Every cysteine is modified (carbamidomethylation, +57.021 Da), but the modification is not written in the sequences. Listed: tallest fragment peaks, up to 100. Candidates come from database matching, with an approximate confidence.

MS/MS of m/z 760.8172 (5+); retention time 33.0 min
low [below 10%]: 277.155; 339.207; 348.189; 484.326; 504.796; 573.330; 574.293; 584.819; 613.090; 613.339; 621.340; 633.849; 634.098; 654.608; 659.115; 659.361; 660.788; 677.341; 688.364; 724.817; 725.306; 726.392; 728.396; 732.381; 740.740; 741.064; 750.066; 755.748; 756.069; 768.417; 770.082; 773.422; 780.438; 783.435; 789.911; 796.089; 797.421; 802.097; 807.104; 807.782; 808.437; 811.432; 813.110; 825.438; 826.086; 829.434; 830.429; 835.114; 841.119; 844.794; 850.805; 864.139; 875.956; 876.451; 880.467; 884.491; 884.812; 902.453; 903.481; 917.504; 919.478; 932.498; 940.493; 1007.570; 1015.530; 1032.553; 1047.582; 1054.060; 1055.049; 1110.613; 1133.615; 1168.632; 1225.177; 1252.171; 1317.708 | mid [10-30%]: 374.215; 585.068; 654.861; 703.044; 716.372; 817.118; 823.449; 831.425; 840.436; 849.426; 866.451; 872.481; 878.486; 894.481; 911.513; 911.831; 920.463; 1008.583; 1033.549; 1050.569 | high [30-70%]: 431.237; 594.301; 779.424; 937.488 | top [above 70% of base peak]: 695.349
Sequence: TKPHVNVGTIGHVDHGKTTLTAAITTVLAK[Carbamyl]TYGGAAR
Posterior probability: 40%
Also possible: none
Peak identities:
374.215  y(4)
431.237  y(5)
594.301  y(6)
621.340  b(12)²⁺
659.361  b(6)-H2O
677.341  y(7)-H2O
695.349  y(7)
728.396  b(14)²⁺
755.748  b(22)³⁺
779.424  b(23)³⁺
817.118  b(24)³⁺
825.438  b(16)²⁺
849.426  y(8)-NH3
850.805  b(25)³⁺
866.451  y(8)
880.467  b(17)-H2O²⁺
884.491  b(26)³⁺
917.504  b(27)³⁺
919.478  y(9)-H2O
920.463  y(9)-NH3
937.488  y(9)
1032.553  y(10)-H2O
1033.549  y(10)-NH3
1047.582  b(10)
1050.569  y(10)
1168.632  b(23)²⁺
1225.177  b(24)²⁺
1317.708  b(26)-NH3²⁺

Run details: Proteolysis was carried out with trypsin. The spectra come from Q Exactive, and fragmentation was by HCD.